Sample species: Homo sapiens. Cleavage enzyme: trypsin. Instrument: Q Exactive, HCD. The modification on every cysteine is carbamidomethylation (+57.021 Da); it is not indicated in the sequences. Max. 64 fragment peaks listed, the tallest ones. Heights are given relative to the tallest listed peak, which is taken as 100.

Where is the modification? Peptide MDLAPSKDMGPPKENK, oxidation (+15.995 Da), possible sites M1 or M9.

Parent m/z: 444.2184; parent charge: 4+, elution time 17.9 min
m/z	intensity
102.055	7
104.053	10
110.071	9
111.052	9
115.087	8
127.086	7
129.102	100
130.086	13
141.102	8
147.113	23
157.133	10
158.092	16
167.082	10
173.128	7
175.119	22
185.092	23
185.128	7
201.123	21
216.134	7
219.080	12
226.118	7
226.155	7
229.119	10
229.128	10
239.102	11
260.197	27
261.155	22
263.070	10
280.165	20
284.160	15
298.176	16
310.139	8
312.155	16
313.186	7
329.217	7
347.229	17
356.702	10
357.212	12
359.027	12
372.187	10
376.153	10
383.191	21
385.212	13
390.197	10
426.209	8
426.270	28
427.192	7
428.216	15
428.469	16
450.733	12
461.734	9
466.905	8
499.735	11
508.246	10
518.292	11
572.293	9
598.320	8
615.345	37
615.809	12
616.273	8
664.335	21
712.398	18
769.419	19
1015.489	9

The position is M1, as in M[+15.9949]DLAPSKDMGPPKENK. y8++ at 450.733, y11++ at 615.809 and y12++ at 664.335 can be matched with the modification on M1, but not with it on M9.

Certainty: 99%
Explained peaks: 102.055: imm E, 104.053: imm M, 129.102: y1-H2O+, 130.086: y1-NH3+, 147.113: y1+, 261.155: y2+, 263.070: b2+, 312.155: b3-CH4SO+, 313.186: int. PSK, 356.702: y6++, 372.187: y3-H2O+, 376.153: b3+, 383.191: b4-CH4SO+, 385.212: y7++, 390.197: y3+, 428.216: parent-CH4SO++++, 428.469: parent-CH4SO++++ M+1, 450.733: y8++, 466.905: y13+++, 499.735: y9-NH3++, 508.246: y9++, 518.292: y4+, 572.293: y10++, 598.320: y5-NH3+, 615.345: y5+, 615.809: y11++, 616.273: int. PSKDMG, 664.335: y12++, 712.398: y6+, 769.419: y7+, 1015.489: y9+